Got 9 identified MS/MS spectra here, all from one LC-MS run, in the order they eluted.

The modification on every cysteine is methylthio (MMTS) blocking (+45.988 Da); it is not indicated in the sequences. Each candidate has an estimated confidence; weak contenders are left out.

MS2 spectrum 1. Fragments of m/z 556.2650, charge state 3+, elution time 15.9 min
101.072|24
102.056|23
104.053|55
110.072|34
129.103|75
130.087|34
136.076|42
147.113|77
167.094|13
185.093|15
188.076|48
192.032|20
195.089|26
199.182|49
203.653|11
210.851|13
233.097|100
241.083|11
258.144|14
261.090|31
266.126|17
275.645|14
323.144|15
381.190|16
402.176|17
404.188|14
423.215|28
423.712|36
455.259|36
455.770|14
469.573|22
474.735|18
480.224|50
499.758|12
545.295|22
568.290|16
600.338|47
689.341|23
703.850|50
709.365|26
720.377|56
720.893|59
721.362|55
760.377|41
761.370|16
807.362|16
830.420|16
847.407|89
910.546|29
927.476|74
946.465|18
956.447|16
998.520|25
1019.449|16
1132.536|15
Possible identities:
1. MEPSSHAPTEPDIQK - 99%
Annotation:
101.072|24 Imm-Q
102.056|23 Imm-E
104.053|55 Imm-M
110.072|34 Imm-H
129.103|75 y(1)-H2O
130.087|34 y(1)-NH3
136.076|42 none
147.113|77 y(1)
167.094|13 none
185.093|15 none
188.076|48 none
192.032|20 none
195.089|26 none
199.182|49 none
203.653|11 none
210.851|13 none
233.097|100 a(2)
241.083|11 none
258.144|14 y(2)-NH3
261.090|31 b(2)
266.126|17 none
275.645|14 none
323.144|15 none
381.190|16 none
402.176|17 none
404.188|14 none
423.215|28 none
423.712|36 none
455.259|36 none
455.770|14 none
469.573|22 none
474.735|18 none
480.224|50 none
499.758|12 y(9) 2+
545.295|22 none
568.290|16 y(10) 2+
600.338|47 y(5)
689.341|23 none
703.850|50 y(13) 2+
709.365|26 none
720.377|56 none
720.893|59 none
721.362|55 none
760.377|41 none
761.370|16 none
807.362|16 none
830.420|16 y(7)
847.407|89 none
910.546|29 none
927.476|74 y(8)
946.465|18 none
956.447|16 none
998.520|25 y(9)
1019.449|16 none
1132.536|15 none
Likely also present: GHAGVQGNVSAETHFR, charge 3, m/z 556.27; its peaks: b(2) at 195.089 | b(3) at 266.126 | b(4) at 323.144 | y(6) at 760.377 | y(7) at 847.407

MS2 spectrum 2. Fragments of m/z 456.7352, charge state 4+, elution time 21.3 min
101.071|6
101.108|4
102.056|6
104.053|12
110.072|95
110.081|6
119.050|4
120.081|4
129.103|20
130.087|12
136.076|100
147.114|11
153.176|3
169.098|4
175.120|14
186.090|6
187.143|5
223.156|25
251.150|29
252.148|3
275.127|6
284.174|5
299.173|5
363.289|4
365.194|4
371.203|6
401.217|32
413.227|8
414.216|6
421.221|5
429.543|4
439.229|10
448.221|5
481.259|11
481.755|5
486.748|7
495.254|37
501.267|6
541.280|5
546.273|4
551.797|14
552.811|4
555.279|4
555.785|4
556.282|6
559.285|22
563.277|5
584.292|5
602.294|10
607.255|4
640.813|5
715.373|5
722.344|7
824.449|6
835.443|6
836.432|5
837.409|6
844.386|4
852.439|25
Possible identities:
1. HITSYLHHLYTSSHK - 99%
Annotation:
101.071|6 none
101.108|4 Imm-K
102.056|6 none
104.053|12 none
110.072|95 Imm-H
110.081|6 none
119.050|4 none
120.081|4 none
129.103|20 y(1)-H2O
130.087|12 y(1)-NH3
136.076|100 Imm-Y
147.114|11 y(1)
153.176|3 none
169.098|4 none
175.120|14 none
186.090|6 none
187.143|5 none
223.156|25 a(2)
251.150|29 b(2)
252.148|3 none
275.127|6 int. HH
284.174|5 y(2)
299.173|5 none
363.289|4 none
365.194|4 none
371.203|6 y(3)
401.217|32 none
413.227|8 none
414.216|6 int. YLH
421.221|5 b(4)-H2O
429.543|4 none
439.229|10 b(4)
448.221|5 none
481.259|11 none
481.755|5 none
486.748|7 y(8) 2+
495.254|37 b(8) 2+
501.267|6 none
541.280|5 y(5)-H2O
546.273|4 y(9)-H2O 2+
551.797|14 b(9) 2+
552.811|4 none
555.279|4 y(9) 2+
555.785|4 y(9) 2+ M+1
556.282|6 y(9) 2+ M+2
559.285|22 y(5)
563.277|5 none
584.292|5 b(5)-H2O
602.294|10 b(5)
607.255|4 none
640.813|5 none
715.373|5 b(6)
722.344|7 y(6)
824.449|6 none
835.443|6 y(7)
836.432|5 none
837.409|6 none
844.386|4 none
852.439|25 b(7)

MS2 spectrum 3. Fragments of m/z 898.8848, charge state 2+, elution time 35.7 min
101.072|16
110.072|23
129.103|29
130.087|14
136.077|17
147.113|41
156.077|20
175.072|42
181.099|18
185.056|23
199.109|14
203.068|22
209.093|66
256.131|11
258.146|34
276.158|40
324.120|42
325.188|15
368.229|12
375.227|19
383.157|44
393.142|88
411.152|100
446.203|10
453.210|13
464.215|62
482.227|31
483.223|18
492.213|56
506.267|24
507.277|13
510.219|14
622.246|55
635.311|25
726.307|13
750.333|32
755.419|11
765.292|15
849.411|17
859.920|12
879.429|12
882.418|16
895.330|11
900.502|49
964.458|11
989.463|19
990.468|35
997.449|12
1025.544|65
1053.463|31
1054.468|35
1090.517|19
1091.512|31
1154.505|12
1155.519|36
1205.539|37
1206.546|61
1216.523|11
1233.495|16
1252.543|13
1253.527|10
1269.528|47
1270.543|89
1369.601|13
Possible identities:
1. EPDSVDTGM[+15.9949]VDEMVEK - 99%
Annotation:
101.072|16 none
110.072|23 none
129.103|29 y(1)-H2O
130.087|14 y(1)-NH3
136.077|17 none
147.113|41 y(1)
156.077|20 none
175.072|42 none
181.099|18 none
185.056|23 none
199.109|14 a(2)
203.068|22 none
209.093|66 b(2)-H2O
256.131|11 none
258.146|34 y(2)-H2O
276.158|40 y(2)
324.120|42 b(3)-H2O
325.188|15 none
368.229|12 none
375.227|19 y(3)
383.157|44 none
393.142|88 none
411.152|100 b(4)-H2O
446.203|10 none
453.210|13 none
464.215|62 none
482.227|31 none
483.223|18 none
492.213|56 none
506.267|24 y(4)
507.277|13 none
510.219|14 b(5)-H2O
622.246|55 none
635.311|25 y(5)
726.307|13 b(7)-H2O
750.333|32 y(6)
755.419|11 none
765.292|15 none
849.411|17 y(7)
859.920|12 none
879.429|12 none
882.418|16 none
895.330|11 none
900.502|49 none
964.458|11 none
989.463|19 y(9)-CH4SO
990.468|35 none
997.449|12 none
1025.544|65 none
1053.463|31 y(9)
1054.468|35 y(9) M+1
1090.517|19 y(10)-CH4SO
1091.512|31 none
1154.505|12 y(10)
1155.519|36 none
1205.539|37 y(11)-CH4SO
1206.546|61 none
1216.523|11 none
1233.495|16 none
1252.543|13 none
1253.527|10 none
1269.528|47 y(11)
1270.543|89 none
1369.601|13 none

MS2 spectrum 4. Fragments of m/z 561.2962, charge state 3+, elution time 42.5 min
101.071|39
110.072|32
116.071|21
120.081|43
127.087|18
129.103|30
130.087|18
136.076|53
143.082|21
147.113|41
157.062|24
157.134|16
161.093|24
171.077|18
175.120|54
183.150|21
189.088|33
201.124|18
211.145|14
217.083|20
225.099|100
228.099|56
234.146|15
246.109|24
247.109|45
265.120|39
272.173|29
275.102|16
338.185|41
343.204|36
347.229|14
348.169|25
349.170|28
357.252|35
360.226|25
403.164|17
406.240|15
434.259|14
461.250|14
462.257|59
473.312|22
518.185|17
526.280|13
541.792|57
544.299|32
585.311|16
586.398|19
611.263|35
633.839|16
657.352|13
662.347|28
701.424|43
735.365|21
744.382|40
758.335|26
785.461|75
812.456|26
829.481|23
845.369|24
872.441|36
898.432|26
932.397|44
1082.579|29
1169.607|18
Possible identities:
1. SSAIGPSPLQSFTHPR - 99%
Annotation:
101.071|39 Imm-Q
110.072|32 Imm-H
116.071|21 none
120.081|43 Imm-F
127.087|18 none
129.103|30 none
130.087|18 none
136.076|53 none
143.082|21 none
147.113|41 none
157.062|24 b(2)-H2O
157.134|16 none
161.093|24 none
171.077|18 none
175.120|54 y(1)
183.150|21 none
189.088|33 none
201.124|18 none
211.145|14 none
217.083|20 none
225.099|100 none
228.099|56 b(3)-H2O
234.146|15 none
246.109|24 b(3)
247.109|45 none
265.120|39 none
272.173|29 y(2)
275.102|16 none
338.185|41 none
343.204|36 none
347.229|14 none
348.169|25 none
349.170|28 none
357.252|35 none
360.226|25 none
403.164|17 none
406.240|15 none
434.259|14 none
461.250|14 none
462.257|59 none
473.312|22 none
518.185|17 none
526.280|13 none
541.792|57 y(9) 2+
544.299|32 none
585.311|16 y(10) 2+
586.398|19 none
611.263|35 none
633.839|16 y(11) 2+
657.352|13 y(5)
662.347|28 y(12) 2+
701.424|43 none
735.365|21 none
744.382|40 y(6)
758.335|26 none
785.461|75 none
812.456|26 none
829.481|23 none
845.369|24 none
872.441|36 y(7)
898.432|26 none
932.397|44 none
1082.579|29 y(9)
1169.607|18 y(10)

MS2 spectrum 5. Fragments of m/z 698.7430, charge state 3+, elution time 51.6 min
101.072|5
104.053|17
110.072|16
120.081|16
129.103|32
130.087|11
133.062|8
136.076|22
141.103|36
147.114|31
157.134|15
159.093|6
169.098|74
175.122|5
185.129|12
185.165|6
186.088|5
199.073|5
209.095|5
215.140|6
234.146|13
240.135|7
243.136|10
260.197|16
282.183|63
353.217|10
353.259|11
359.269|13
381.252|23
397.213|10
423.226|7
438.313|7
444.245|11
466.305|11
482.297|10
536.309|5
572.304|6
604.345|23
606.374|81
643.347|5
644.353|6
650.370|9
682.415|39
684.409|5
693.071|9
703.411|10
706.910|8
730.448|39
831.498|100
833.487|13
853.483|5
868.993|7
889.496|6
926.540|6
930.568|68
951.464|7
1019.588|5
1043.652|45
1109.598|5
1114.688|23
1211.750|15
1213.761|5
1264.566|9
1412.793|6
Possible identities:
1. NKDHILLQLSHLPPEVLK - 90%
Annotation:
101.072|5 Imm-Q
104.053|17 none
110.072|16 Imm-H
120.081|16 none
129.103|32 y(1)-H2O
130.087|11 y(1)-NH3
133.062|8 none
136.076|22 none
141.103|36 none
147.114|31 y(1)
157.134|15 none
159.093|6 none
169.098|74 none
175.122|5 none
185.129|12 none
185.165|6 none
186.088|5 none
199.073|5 none
209.095|5 none
215.140|6 none
234.146|13 none
240.135|7 none
243.136|10 none
260.197|16 y(2)
282.183|63 none
353.217|10 none
353.259|11 none
359.269|13 y(3)
381.252|23 none
397.213|10 none
423.226|7 none
438.313|7 none
444.245|11 none
466.305|11 none
482.297|10 none
536.309|5 none
572.304|6 none
604.345|23 none
606.374|81 none
643.347|5 none
644.353|6 none
650.370|9 b(11) 2+
682.415|39 y(6)
684.409|5 none
693.071|9 parent-NH3 3+
703.411|10 none
706.910|8 b(12) 2+
730.448|39 none
831.498|100 none
833.487|13 none
853.483|5 none
868.993|7 none
889.496|6 none
926.540|6 y(16) 2+
930.568|68 none
951.464|7 none
1019.588|5 y(9)
1043.652|45 none
1109.598|5 none
1114.688|23 none
1211.750|15 none
1213.761|5 none
1264.566|9 none
1412.793|6 b(12)

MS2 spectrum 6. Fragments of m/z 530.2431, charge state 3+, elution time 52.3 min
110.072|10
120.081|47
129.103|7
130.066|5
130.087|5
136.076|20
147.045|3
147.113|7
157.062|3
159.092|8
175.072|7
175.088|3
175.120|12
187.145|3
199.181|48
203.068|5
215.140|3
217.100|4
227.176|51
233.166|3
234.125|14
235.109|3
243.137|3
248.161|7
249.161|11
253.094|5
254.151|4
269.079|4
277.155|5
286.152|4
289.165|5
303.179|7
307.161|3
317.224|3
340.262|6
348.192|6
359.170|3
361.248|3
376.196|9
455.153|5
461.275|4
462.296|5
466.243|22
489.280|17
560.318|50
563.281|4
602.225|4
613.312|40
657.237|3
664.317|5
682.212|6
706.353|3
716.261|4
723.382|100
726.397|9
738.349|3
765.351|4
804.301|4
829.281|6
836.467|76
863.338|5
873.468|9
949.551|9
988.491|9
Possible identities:
1. NFSDHDFIFYQR - 99%
Annotation:
110.072|10 Imm-H
120.081|47 Imm-F
129.103|7 none
130.066|5 none
130.087|5 none
136.076|20 Imm-Y
147.045|3 none
147.113|7 none
157.062|3 none
159.092|8 none
175.072|7 none
175.088|3 none
175.120|12 y(1)
187.145|3 none
199.181|48 none
203.068|5 none
215.140|3 none
217.100|4 none
227.176|51 none
233.166|3 none
234.125|14 a(2)
235.109|3 none
243.137|3 none
248.161|7 none
249.161|11 none
253.094|5 none
254.151|4 none
269.079|4 none
277.155|5 none
286.152|4 y(2)-NH3
289.165|5 none
303.179|7 y(2)
307.161|3 y(4) 2+
317.224|3 none
340.262|6 none
348.192|6 none
359.170|3 none
361.248|3 none
376.196|9 none
455.153|5 int. SDHD
461.275|4 none
462.296|5 none
466.243|22 y(3)
489.280|17 none
560.318|50 none
563.281|4 y(8) 2+
602.225|4 none
613.312|40 y(4)
657.237|3 none
664.317|5 y(10) 2+
682.212|6 none
706.353|3 none
716.261|4 b(6)
723.382|100 none
726.397|9 y(5)
738.349|3 none
765.351|4 none
804.301|4 none
829.281|6 none
836.467|76 none
863.338|5 b(7)
873.468|9 y(6)
949.551|9 none
988.491|9 y(7)

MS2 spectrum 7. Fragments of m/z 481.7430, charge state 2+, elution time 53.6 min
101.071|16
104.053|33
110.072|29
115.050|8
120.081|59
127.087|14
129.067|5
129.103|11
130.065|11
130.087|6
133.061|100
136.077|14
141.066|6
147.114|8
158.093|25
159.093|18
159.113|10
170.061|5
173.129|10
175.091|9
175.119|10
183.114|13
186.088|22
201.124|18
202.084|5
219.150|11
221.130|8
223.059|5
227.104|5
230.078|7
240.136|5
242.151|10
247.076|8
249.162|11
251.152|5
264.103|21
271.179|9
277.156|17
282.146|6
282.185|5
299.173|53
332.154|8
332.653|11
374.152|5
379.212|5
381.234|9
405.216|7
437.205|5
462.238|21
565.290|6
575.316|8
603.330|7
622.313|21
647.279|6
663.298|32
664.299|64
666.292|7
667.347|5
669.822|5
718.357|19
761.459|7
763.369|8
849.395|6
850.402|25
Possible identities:
1. ISVPECLR - 90%
Annotation:
101.071|16 none
104.053|33 none
110.072|29 none
115.050|8 none
120.081|59 none
127.087|14 none
129.067|5 none
129.103|11 none
130.065|11 none
130.087|6 none
133.061|100 none
136.077|14 none
141.066|6 none
147.114|8 none
158.093|25 y(1)-NH3
159.093|18 none
159.113|10 none
170.061|5 none
173.129|10 a(2)
175.091|9 none
175.119|10 y(1)
183.114|13 b(2)-H2O
186.088|22 none
201.124|18 b(2)
202.084|5 none
219.150|11 none
221.130|8 none
223.059|5 none
227.104|5 none
230.078|7 none
240.136|5 none
242.151|10 none
247.076|8 none
249.162|11 none
251.152|5 none
264.103|21 none
271.179|9 y(2)-NH3
277.156|17 none
282.146|6 none
282.185|5 b(3)-H2O
299.173|53 none
332.154|8 y(5) 2+
332.653|11 none
374.152|5 none
379.212|5 none
381.234|9 none
405.216|7 none
437.205|5 y(3)
462.238|21 none
565.290|6 none
575.316|8 none
603.330|7 none
622.313|21 none
647.279|6 none
663.298|32 y(5)
664.299|64 none
666.292|7 none
667.347|5 none
669.822|5 none
718.357|19 none
761.459|7 none
763.369|8 none
849.395|6 y(7)
850.402|25 none

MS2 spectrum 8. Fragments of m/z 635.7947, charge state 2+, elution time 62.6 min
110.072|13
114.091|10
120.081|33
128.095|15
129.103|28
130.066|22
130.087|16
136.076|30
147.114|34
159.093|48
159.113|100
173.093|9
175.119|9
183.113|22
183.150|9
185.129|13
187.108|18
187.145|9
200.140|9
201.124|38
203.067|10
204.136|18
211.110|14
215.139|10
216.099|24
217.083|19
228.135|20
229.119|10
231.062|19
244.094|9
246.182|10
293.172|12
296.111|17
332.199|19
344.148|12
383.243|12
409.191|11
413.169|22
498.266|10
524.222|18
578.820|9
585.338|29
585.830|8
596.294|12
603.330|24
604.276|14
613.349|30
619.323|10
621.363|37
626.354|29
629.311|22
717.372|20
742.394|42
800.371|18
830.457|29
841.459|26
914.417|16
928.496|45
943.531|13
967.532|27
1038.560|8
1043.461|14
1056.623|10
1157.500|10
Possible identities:
1. LNENYLDICK - 99%
Annotation:
110.072|13 none
114.091|10 none
120.081|33 none
128.095|15 none
129.103|28 y(1)-H2O
130.066|22 none
130.087|16 y(1)-NH3
136.076|30 Imm-Y
147.114|34 y(1)
159.093|48 none
159.113|100 none
173.093|9 none
175.119|9 none
183.113|22 none
183.150|9 none
185.129|13 none
187.108|18 none
187.145|9 none
200.140|9 a(2)
201.124|38 none
203.067|10 none
204.136|18 none
211.110|14 b(2)-NH3
215.139|10 none
216.099|24 none
217.083|19 none
228.135|20 b(2)
229.119|10 none
231.062|19 none
244.094|9 none
246.182|10 none
293.172|12 none
296.111|17 y(2)
332.199|19 none
344.148|12 none
383.243|12 none
409.191|11 y(3)
413.169|22 none
498.266|10 none
524.222|18 y(4)
578.820|9 none
585.338|29 none
585.830|8 none
596.294|12 none
603.330|24 none
604.276|14 none
613.349|30 none
619.323|10 none
621.363|37 none
626.354|29 none
629.311|22 none
717.372|20 none
742.394|42 none
800.371|18 y(6)
830.457|29 none
841.459|26 none
914.417|16 y(7)
928.496|45 none
943.531|13 none
967.532|27 none
1038.560|8 none
1043.461|14 y(8)
1056.623|10 none
1157.500|10 y(9)

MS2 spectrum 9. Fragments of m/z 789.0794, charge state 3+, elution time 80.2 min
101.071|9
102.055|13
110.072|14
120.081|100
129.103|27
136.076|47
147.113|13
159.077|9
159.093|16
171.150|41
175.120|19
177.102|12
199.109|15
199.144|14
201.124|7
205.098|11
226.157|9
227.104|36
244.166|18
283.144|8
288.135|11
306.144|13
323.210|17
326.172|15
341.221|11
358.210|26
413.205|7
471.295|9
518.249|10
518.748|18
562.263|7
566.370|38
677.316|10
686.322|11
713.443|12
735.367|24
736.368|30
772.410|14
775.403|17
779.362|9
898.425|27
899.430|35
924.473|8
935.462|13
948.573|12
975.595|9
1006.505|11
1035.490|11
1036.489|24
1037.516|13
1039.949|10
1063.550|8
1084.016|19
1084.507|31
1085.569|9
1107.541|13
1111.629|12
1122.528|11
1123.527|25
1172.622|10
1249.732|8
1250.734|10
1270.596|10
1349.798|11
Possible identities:
1. KPLNPVLGEYFTAYWDLPNK - 90%
Annotation:
101.071|9 none
102.055|13 Imm-E
110.072|14 none
120.081|100 Imm-F
129.103|27 y(1)-H2O
136.076|47 Imm-Y
147.113|13 y(1)
159.077|9 none
159.093|16 Imm-W
171.150|41 none
175.120|19 none
177.102|12 none
199.109|15 none
199.144|14 none
201.124|7 none
205.098|11 none
226.157|9 b(2)
227.104|36 none
244.166|18 none
283.144|8 none
288.135|11 none
306.144|13 none
323.210|17 none
326.172|15 int. DLP
341.221|11 none
358.210|26 y(3)
413.205|7 none
471.295|9 y(4)
518.249|10 none
518.748|18 none
562.263|7 none
566.370|38 none
677.316|10 none
686.322|11 none
713.443|12 none
735.367|24 none
736.368|30 none
772.410|14 y(6)
775.403|17 none
779.362|9 none
898.425|27 none
899.430|35 y(15)-H2O 2+
924.473|8 none
935.462|13 y(7)
948.573|12 none
975.595|9 none
1006.505|11 y(8)
1035.490|11 none
1036.489|24 none
1037.516|13 none
1039.949|10 none
1063.550|8 none
1084.016|19 none
1084.507|31 none
1085.569|9 none
1107.541|13 y(9)
1111.629|12 b(10)
1122.528|11 none
1123.527|25 none
1172.622|10 none
1249.732|8 none
1250.734|10 none
1270.596|10 none
1349.798|11 none

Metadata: The sample comes from Saccharomyces cerevisiae. The study screens AMPylated (and phosphorylated) proteins in yeast mitochondria from wild-type cells and cells lacking the SelO-family AMPylase Fmp40. Percoll-purified mitochondria from both strains were analysed label-free, alongside Trx3-myc pull-downs from both backgrounds. A role for Atp16 serine 29 modification in ATP synthase coupling was then tested with point mutants. Percoll-gradient purified mitochondria from YPGlyA-grown cells, guanidine lysis, acetone precipitation, tryptic digestion; Evosep One with Orbitrap Exploris 480, DDA positive mode; searches include phosphoadenosine (HKSTY) and phosphorylation variable modifications. Sample conditions: material: mitochondria; method: Orbitrap Exploris 480, DDA positive mode. The proteins were cleaved with trypsin.